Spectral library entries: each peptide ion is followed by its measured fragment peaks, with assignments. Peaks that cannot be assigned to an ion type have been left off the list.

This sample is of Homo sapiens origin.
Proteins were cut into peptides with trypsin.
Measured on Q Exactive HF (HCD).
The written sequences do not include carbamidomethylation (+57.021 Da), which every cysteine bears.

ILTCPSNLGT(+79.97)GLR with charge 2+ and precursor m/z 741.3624
133.043 10 imm C(cam)
175.119 9 y1+
199.181 53 a2+
200.140 12 internal NL-CO
215.139 7 internal LT
227.176 57 b2+
228.134 12 internal NL
234.091 11 internal TC-CO
262.086 42 internal TC
310.212 12 b3-H2O+
328.223 17 b3+
345.225 21 y3+
448.751 16 y9-H3PO4++
470.244 8 b4-H2O+
485.283 12 y5-H3PO4+
497.740 23 y9++
528.766 11 y10-H3PO4++
577.755 25 y10++
579.290 6 y11-H3PO4++
598.367 8 y6-H3PO4+
628.280 6 y11++
732.358 9 p-H2O++
799.443 6 y8-H3PO4+
810.387 8 y7+
896.496 92 y9-H3PO4+
897.419 11 y8+
994.473 100 y9+
1056.528 17 y10-H3PO4+
1154.501 11 y10+
1157.573 28 y11-H3PO4+
1255.552 27 y11+
Chance of being right: 99%

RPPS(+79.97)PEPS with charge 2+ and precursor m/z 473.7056
185.092 6 y2-H2O+
199.108 6 internal PE-CO
203.103 100 y2+
227.103 12 internal PE
254.161 25 b2+
259.148 5 b5-H3PO4++
323.669 3 b6-H3PO4++
333.203 2 b3-H2O+
372.195 2 b7-H3PO4++
420.235 12 b4-H3PO4+
518.213 2 b4+
646.331 24 b6-H3PO4+
716.313 8 a6+
726.296 3 b6-H2O+
744.308 40 b6+
Chance of being right: 99%